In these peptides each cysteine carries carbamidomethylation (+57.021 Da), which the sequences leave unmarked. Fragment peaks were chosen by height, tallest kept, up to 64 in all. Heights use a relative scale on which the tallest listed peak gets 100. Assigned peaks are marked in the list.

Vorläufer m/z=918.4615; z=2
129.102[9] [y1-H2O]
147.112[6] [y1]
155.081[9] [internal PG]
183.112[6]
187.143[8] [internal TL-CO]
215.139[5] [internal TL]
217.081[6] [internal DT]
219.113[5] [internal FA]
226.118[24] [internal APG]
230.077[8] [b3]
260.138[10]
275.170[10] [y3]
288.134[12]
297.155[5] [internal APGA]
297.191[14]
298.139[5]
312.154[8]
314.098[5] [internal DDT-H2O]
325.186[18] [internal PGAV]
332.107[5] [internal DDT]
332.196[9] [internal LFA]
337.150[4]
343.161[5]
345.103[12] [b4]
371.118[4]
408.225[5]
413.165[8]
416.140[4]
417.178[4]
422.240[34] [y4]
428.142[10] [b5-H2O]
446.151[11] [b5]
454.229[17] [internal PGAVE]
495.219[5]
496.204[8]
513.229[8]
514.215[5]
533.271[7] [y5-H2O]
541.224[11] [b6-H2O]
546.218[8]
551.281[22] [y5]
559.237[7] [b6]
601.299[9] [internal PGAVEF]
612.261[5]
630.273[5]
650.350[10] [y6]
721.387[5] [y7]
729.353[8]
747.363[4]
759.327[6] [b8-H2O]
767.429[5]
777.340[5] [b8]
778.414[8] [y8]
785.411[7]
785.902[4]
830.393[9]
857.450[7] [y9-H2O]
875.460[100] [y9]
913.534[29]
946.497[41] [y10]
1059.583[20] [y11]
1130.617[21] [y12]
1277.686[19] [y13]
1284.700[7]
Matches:
- GGDDTLFALAPGAVEFGAK | 99%
Mods: none
Elemental formula: C83H126N20O27
Theoretical neutral mass: 1834.9101 Da
Precursor error: -0.9 ppm
Bonds covered: 15 of 18
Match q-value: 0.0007
From protein: Large ribosomal subunit protein bL27 (rpmA, A0R150)
Measured neutral mass: 1834.908 Da

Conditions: Organism(s): Mycolicibacterium smegmatis MC2 155. Recorded for this sample: strain: MC2155; treatment: anti-FLAG co-immunoprecipitation. Proteins were digested with trypsin. The measurements were made on Q Exactive.